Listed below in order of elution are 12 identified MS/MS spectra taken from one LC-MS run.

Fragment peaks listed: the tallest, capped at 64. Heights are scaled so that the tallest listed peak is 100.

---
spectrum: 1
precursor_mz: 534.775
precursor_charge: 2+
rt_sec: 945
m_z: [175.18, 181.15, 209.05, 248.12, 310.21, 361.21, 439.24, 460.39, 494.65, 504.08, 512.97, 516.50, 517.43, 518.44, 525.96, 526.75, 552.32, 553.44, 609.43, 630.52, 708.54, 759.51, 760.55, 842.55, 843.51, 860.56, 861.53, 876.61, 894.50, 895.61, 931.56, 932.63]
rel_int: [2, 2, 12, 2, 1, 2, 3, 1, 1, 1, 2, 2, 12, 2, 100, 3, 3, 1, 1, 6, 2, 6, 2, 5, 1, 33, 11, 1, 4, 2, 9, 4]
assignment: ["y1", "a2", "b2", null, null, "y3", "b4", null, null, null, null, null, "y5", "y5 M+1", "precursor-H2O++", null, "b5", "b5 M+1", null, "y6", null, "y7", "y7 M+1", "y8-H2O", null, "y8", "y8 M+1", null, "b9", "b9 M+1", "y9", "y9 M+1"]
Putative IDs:
#1 HATEIGVADR - 0.99
Bonds covered: 7 of 9; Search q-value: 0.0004; Residues whose order the peaks leave open: G6-V7, A8-D9

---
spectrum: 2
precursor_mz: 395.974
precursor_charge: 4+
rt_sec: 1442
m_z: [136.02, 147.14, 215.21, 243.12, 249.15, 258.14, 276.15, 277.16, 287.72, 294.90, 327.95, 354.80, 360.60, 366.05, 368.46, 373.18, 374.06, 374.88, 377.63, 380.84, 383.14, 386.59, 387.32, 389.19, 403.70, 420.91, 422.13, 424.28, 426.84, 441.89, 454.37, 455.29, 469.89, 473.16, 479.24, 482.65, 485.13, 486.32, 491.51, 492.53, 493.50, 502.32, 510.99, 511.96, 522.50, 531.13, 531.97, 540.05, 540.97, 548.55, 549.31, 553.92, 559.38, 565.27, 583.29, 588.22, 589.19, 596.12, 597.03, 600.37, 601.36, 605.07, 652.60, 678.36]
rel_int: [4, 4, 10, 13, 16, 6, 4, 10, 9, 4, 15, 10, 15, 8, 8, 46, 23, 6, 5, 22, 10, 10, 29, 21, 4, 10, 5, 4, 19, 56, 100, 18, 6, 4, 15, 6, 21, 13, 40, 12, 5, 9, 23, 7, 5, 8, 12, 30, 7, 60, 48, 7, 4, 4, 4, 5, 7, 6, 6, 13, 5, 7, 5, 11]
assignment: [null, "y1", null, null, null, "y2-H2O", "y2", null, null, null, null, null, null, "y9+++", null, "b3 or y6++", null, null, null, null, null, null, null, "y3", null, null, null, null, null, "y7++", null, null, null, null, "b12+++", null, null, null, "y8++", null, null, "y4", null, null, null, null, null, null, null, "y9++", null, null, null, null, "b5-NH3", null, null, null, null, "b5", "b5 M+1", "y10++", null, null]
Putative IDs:
#1 RSELNVHKDLLEK - 0.99
Bonds covered: 8 of 12; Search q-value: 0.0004; Residues whose order the peaks leave open: R1-E3, H7-D9

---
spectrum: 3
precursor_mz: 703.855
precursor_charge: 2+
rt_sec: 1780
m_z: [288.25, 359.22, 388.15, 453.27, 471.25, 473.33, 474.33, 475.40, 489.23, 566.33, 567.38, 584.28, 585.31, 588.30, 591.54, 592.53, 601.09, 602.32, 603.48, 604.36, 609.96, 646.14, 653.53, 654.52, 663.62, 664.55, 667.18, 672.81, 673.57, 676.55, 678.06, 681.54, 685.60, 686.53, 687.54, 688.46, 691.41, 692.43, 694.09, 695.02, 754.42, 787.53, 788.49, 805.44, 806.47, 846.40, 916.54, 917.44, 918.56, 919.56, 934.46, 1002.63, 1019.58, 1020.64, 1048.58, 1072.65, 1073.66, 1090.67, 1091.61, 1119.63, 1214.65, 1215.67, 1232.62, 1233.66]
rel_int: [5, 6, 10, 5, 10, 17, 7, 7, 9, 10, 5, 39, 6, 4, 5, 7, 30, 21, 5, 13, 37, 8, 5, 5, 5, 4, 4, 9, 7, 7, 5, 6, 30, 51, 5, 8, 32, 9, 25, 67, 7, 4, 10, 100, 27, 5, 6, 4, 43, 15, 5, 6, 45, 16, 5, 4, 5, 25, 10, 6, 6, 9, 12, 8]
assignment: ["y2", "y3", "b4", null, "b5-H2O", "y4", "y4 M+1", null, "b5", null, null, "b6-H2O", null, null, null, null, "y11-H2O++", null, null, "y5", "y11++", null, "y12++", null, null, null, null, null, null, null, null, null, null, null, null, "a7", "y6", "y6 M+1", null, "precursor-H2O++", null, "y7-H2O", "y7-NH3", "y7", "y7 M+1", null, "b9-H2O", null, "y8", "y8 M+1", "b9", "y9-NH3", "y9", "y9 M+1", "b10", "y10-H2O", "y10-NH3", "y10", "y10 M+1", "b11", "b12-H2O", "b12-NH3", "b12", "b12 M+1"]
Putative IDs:
#1 TSQATINSMNAIR - 0.99
Bonds covered: 12 of 12; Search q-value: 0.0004; Residues whose order the peaks leave open: none

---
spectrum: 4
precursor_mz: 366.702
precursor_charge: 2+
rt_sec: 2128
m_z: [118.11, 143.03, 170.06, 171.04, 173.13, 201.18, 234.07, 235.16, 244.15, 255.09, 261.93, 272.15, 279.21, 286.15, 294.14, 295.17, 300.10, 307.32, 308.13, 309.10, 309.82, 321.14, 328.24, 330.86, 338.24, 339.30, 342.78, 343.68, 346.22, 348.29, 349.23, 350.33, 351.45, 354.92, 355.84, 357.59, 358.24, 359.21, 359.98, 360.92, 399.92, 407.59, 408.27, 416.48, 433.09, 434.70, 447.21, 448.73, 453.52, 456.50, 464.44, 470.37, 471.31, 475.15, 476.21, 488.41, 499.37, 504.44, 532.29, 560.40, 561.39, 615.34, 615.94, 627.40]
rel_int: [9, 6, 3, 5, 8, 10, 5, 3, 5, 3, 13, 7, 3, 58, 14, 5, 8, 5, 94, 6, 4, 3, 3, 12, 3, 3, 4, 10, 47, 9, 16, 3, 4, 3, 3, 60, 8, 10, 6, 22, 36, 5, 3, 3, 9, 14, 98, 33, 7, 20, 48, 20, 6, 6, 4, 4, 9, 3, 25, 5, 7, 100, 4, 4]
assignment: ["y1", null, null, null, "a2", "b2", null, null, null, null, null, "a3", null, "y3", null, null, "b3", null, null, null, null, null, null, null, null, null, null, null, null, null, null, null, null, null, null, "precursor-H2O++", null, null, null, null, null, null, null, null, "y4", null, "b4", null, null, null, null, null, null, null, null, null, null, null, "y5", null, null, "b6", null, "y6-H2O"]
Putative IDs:
#1 SLVM[Oxidation]PAV - 0.90
Bonds covered: 4 of 6; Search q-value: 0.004; Residues whose order the peaks leave open: S1-L2, P5-A6

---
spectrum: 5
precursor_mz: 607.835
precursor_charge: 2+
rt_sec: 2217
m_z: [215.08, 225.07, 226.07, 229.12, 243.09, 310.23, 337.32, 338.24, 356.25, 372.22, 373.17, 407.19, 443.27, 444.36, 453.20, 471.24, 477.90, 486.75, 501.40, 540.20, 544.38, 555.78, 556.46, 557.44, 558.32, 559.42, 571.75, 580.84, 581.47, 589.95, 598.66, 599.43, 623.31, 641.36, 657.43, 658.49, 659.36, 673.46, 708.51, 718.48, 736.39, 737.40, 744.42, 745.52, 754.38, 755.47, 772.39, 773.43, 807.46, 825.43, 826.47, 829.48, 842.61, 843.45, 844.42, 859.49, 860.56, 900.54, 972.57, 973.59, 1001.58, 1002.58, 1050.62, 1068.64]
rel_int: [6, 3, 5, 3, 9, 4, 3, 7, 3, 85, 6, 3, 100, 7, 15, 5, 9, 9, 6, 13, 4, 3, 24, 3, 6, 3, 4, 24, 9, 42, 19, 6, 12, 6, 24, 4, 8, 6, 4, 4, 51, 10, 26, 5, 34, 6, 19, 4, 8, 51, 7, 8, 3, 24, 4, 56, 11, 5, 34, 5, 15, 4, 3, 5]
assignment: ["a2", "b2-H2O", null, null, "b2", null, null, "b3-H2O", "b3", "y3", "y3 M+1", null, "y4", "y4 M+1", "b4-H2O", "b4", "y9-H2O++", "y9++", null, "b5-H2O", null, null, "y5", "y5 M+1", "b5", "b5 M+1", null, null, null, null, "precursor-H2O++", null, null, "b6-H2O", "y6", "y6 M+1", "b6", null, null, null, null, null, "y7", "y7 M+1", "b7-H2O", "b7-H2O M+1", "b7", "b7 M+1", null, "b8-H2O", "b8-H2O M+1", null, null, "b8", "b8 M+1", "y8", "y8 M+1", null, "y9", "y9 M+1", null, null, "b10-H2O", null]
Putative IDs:
#1 ELIDSTIAPQK - 0.99
Bonds covered: 7 of 10; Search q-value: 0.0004; Residues whose order the peaks leave open: E1-L2, P9-K11

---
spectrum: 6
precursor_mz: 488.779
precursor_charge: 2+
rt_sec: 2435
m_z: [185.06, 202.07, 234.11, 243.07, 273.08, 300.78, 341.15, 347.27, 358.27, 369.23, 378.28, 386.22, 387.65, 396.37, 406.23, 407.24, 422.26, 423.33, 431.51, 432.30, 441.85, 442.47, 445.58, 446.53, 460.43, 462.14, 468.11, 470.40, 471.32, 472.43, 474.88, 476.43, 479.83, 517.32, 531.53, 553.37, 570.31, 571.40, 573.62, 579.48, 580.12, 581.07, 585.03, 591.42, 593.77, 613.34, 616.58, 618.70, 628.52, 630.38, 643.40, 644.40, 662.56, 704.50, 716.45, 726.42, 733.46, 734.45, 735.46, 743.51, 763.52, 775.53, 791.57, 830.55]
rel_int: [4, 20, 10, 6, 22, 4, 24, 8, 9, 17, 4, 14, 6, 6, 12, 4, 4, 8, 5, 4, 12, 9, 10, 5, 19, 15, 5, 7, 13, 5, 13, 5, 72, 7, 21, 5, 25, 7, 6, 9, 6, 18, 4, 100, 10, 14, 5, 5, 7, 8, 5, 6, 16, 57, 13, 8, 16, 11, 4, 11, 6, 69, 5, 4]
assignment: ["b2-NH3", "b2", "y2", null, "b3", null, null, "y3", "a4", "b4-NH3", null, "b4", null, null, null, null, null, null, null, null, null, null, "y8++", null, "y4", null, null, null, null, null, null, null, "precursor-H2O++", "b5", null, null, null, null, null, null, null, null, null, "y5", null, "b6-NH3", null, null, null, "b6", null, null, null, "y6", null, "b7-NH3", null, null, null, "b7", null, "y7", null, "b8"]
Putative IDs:
#1 SNAIMLLSK - 0.99
Bonds covered: 8 of 8; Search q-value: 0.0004; Residues whose order the peaks leave open: none

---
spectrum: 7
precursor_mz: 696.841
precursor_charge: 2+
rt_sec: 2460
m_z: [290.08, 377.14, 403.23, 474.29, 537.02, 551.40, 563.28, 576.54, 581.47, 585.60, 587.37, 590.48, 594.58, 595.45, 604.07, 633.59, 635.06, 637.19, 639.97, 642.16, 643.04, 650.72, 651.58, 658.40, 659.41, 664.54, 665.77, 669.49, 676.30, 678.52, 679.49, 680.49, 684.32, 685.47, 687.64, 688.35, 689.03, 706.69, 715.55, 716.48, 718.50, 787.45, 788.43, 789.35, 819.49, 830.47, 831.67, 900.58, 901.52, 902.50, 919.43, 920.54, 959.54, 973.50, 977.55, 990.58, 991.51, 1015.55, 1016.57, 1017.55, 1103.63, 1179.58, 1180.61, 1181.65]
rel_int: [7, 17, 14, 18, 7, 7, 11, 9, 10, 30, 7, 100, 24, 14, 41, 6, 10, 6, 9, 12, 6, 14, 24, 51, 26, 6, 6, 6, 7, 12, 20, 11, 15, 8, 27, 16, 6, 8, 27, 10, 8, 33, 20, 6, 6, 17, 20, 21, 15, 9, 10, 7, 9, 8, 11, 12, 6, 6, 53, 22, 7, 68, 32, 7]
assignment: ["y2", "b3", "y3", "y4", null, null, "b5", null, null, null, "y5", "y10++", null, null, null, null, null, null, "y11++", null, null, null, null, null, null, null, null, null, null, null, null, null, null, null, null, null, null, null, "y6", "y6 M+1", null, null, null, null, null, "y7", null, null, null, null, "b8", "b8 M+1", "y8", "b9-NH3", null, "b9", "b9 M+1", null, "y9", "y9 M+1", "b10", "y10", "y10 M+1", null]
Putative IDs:
#1 NVYGEDQLALDR - 0.99
Bonds covered: 10 of 11; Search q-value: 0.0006; Residues whose order the peaks leave open: D11-R12

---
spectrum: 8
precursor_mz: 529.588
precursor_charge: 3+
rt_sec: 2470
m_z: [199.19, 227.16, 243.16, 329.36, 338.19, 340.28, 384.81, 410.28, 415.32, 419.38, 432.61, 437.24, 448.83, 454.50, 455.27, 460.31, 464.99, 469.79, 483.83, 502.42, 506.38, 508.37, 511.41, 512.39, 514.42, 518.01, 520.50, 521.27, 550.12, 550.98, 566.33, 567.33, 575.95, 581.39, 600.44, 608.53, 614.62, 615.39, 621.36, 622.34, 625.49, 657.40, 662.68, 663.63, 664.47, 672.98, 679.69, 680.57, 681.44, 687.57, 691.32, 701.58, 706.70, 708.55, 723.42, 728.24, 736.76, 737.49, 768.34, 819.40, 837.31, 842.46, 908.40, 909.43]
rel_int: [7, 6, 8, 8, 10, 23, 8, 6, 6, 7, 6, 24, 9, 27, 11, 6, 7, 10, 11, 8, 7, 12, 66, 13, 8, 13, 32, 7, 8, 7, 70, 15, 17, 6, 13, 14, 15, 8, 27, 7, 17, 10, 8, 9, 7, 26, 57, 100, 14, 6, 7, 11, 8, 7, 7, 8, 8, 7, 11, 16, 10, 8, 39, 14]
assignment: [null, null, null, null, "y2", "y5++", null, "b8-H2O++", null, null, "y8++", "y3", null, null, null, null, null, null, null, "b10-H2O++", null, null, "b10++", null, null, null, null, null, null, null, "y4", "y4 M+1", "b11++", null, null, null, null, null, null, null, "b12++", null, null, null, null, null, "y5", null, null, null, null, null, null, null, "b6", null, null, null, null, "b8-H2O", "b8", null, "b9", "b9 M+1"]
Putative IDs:
#1 FVM[Oxidation]EAEGGAIEVYR - 0.90
Bonds covered: 6 of 13; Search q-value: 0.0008; Residues whose order the peaks leave open: F1-E6, Y13-R14

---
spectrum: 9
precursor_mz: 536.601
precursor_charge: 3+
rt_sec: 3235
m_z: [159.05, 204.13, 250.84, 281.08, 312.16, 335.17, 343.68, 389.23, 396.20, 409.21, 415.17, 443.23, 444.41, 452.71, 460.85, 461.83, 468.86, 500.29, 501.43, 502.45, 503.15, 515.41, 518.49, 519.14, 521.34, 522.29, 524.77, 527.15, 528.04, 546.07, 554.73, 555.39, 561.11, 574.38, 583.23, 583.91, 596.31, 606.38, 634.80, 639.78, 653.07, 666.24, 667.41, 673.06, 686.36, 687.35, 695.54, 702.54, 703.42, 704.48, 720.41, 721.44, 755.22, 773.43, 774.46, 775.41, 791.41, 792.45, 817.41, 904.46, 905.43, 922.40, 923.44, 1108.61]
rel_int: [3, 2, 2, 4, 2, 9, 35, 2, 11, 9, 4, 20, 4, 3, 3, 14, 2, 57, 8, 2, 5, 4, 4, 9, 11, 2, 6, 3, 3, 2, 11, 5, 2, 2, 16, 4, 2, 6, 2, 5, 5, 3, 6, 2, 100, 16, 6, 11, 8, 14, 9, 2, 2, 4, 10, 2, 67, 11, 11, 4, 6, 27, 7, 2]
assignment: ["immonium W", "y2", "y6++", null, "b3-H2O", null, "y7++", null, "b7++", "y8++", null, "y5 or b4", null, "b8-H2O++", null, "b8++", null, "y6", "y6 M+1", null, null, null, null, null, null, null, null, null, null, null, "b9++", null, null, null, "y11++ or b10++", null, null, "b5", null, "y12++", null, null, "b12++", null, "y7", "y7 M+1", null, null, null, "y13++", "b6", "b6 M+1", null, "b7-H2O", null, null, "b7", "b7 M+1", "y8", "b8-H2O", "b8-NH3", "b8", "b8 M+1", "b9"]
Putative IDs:
#1 VTEIYNAMWGPAAGK - 0.99
Bonds covered: 9 of 14; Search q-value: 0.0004; Residues whose order the peaks leave open: V1-T2, I4-Y5, G10-A12, G14-K15

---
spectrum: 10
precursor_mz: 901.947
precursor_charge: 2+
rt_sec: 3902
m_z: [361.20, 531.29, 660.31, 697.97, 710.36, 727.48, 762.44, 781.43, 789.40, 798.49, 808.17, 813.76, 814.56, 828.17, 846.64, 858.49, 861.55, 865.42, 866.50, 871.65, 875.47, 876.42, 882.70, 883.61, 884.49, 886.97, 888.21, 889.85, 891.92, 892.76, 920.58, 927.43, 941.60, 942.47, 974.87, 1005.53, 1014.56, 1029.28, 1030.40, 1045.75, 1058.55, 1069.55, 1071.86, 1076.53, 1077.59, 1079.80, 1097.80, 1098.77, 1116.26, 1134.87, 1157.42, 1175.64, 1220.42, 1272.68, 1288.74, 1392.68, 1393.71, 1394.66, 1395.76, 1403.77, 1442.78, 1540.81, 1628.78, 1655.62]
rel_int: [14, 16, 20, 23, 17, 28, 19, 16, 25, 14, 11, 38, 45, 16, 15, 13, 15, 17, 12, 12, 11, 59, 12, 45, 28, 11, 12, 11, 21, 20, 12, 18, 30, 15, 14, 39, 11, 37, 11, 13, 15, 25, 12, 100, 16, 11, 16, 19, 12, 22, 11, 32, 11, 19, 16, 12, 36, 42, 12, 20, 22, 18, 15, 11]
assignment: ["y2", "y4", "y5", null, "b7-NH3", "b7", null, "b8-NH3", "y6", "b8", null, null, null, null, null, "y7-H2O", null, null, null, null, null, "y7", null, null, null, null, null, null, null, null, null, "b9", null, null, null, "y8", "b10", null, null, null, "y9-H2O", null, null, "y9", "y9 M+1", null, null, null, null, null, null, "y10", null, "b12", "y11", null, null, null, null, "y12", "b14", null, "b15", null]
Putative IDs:
#1 TANIDLVAESEEGLWR - 0.99
Bonds covered: 11 of 15; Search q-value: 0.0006; Residues whose order the peaks leave open: T1-I4, G13-L14

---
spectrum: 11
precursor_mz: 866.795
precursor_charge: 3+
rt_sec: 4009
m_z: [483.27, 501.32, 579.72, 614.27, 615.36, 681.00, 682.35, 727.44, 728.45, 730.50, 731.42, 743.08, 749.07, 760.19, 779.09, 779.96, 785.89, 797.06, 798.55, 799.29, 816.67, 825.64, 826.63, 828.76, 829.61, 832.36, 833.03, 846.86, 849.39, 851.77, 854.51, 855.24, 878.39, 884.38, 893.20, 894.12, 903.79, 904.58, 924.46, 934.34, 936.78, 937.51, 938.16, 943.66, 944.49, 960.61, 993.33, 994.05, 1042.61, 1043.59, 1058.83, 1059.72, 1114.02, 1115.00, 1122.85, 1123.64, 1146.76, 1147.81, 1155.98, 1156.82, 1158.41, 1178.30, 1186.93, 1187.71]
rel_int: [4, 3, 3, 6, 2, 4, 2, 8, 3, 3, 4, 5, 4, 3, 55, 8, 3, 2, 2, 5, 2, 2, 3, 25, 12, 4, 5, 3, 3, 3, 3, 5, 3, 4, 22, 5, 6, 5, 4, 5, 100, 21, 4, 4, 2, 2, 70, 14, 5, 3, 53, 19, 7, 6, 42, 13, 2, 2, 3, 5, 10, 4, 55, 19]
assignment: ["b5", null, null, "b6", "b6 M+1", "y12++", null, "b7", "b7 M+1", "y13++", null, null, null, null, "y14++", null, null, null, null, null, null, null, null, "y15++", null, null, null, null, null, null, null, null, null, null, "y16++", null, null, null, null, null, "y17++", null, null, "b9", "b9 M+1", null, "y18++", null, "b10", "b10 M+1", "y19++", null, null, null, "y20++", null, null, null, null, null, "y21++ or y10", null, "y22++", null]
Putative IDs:
#1 LLGAQMISEVPVSDRVNEMAVAIR - 0.99
Bonds covered: 10 of 23; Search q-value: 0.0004; Residues whose order the peaks leave open: G3-A4, S13-R24

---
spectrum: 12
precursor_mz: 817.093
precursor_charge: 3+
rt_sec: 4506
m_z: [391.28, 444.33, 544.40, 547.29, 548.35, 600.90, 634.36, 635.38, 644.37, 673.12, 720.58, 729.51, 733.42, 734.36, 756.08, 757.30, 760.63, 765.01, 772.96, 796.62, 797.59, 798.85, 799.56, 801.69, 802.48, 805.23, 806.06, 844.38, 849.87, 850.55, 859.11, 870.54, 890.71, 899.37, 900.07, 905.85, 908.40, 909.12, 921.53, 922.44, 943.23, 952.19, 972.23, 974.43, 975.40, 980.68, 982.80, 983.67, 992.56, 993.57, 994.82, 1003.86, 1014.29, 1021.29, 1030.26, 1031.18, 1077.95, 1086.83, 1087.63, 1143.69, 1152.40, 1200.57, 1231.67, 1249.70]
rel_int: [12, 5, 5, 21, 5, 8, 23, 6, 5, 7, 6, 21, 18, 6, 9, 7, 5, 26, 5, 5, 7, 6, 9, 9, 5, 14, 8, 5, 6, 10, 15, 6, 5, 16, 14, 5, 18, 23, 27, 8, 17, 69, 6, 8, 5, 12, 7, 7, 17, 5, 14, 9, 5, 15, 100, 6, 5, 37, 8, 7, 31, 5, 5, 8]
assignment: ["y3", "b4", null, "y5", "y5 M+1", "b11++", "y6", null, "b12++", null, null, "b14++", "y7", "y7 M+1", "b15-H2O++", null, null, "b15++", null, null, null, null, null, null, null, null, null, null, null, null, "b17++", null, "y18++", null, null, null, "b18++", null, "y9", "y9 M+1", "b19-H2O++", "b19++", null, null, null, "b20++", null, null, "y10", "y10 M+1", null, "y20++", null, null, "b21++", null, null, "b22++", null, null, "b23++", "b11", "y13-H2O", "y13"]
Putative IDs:
#1 DSKIPETMNAISGLATSVSGVLMK - 0.99
Bonds covered: 13 of 23; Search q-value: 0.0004; Residues whose order the peaks leave open: D1-I4, P5-E6, T7-I11, G13-L14, T16-S17

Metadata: Sample details: run type: fraction series; organism: Methanosaeta and Candidatus Velamenicoccus archaeovorus (enrichment culture); material: cells; medium: methanogenic medium with limonene as carbon source; fraction: gel slice 10. The proteins had been digested by trypsin. Instrument = LTQ Orbitrap Velos; fragmentation = CID. Expect fragment mass errors of up to 0.5 m/z.